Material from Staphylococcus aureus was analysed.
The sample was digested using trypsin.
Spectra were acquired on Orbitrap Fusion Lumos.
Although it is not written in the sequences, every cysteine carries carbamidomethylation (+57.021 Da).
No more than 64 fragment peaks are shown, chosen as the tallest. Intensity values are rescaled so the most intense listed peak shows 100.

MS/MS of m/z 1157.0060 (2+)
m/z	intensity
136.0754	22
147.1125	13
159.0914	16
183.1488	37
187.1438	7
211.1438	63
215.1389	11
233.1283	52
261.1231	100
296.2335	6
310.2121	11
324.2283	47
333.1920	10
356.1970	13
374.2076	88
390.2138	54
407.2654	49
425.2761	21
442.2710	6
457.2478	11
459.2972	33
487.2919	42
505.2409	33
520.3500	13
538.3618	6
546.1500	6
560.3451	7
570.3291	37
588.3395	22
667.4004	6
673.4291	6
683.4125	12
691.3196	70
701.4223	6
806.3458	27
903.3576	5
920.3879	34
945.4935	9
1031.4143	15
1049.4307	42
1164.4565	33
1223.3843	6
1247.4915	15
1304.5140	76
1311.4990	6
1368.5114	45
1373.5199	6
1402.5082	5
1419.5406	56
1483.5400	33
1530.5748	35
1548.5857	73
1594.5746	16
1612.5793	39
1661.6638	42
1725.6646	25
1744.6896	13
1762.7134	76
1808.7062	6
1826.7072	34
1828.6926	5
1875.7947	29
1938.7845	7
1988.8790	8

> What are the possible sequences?
  YPIITIEDGM[Oxidation]DENDWDGWK	99%

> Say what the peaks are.
147.1125,y1
333.1920,y2
390.2138,y3
505.2409,y4
691.3196,y5
806.3458,y6
920.3879,y7
1049.4307,y8
1164.4565,y9
1311.4990,y10
1368.5114,y11
1483.5400,y12
1612.5793,y13
1725.6646,y14
1826.7072,y15
261.1231,b2
374.2076,b3
487.2919,b4
588.3395,b5
701.4223,b6
945.4935,b8
903.3576,y7-NH3
1031.4143,y8-H2O
1247.4915,y10-CH4SO
1304.5140,y11-CH4SO
1419.5406,y12-CH4SO
1548.5857,y13-CH4SO
1594.5746,y13-H2O
1661.6638,y14-CH4SO
1762.7134,y15-CH4SO
1808.7062,y15-H2O
1875.7947,y16-CH4SO
1988.8790,y17-CH4SO
356.1970,b3-H2O
570.3291,b5-H2O
683.4125,b6-H2O
233.1283,a2
459.2972,a4
560.3451,a5
673.4291,a6
183.1488,int(PI-CO)
187.1438,int(IT-CO)
211.1438,int(PI)
215.1389,int(IT)
324.2283,int(PII)
425.2761,int(PIIT)
538.3618,int(PIITI)
667.4004,int(PIITIE)
136.0754,Y immonium
159.0914,W immonium

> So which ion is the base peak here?
m/z 261.1231 = b2; the first 2 residues (YP), charge 1+.

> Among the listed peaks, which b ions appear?
b2, b3, b4, b5, b6 and b8.

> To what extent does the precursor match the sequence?
From the calculated m/z, 1157.0044, an error of +1.3 ppm follows.